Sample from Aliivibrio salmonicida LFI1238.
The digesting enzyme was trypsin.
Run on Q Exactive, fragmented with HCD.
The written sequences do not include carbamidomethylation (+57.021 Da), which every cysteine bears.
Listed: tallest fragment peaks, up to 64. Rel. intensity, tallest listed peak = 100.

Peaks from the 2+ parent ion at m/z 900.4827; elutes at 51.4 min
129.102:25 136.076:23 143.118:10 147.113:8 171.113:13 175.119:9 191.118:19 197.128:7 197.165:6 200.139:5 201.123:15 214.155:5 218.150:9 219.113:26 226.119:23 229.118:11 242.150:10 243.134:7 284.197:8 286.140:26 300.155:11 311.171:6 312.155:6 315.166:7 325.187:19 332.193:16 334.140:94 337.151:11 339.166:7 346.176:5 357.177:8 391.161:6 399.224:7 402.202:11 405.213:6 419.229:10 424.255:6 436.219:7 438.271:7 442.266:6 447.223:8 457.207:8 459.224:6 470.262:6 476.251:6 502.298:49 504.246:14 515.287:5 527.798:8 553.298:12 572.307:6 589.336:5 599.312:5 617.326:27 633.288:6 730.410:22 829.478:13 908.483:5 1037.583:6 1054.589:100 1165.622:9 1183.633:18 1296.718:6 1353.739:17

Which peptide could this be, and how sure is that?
{"FADLGLEPQVLDGLNAK": 0.99}

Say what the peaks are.
- y1-18, 129.10
- internal LG-28, 143.12
- y1, 147.11
- internal LG, 171.11
- a2, 191.12
- y2-18, 200.14
- y2-17, 201.12
- y2, 218.15
- b2, 219.11
- internal PQ, 226.12
- internal DL, 229.12
- internal LE, 243.13
- internal LGL, 284.20
- internal DLG, 286.14
- internal ADL, 300.16
- y3-17, 315.17
- internal PQV, 325.19
- y3, 332.19
- b3, 334.14
- internal ADLG, 357.18
- internal DLGL, 399.22
- a4, 419.23
- internal PQVL, 438.27
- b4, 447.22
- y9-18^2, 470.26
- a5, 476.25
- y5, 502.30
- b5, 504.25
- y10^2, 527.80
- internal PQVLD, 553.30
- a6, 589.34
- b6, 617.33
- y7, 730.41
- y8, 829.48
- y10, 1054.59
- b11-18, 1165.62
- b11, 1183.63
- y12, 1296.72
- y13, 1353.74

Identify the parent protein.
ATP-dependent RNA helicase RhlB (rhlB, B6EPA4), residues 11 to 27.

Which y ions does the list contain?
y1, y2, y3, y5, y7, y8, y10, y12 and y13.

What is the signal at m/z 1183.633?
For m/z 1183.633, the assignment is b11: the first 11 residues (FADLGLEPQVL), charge 1+.

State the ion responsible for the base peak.
m/z: 1054.589 | Ion: y10 | Description: the last 10 residues (PQVLDGLNAK), charge 1+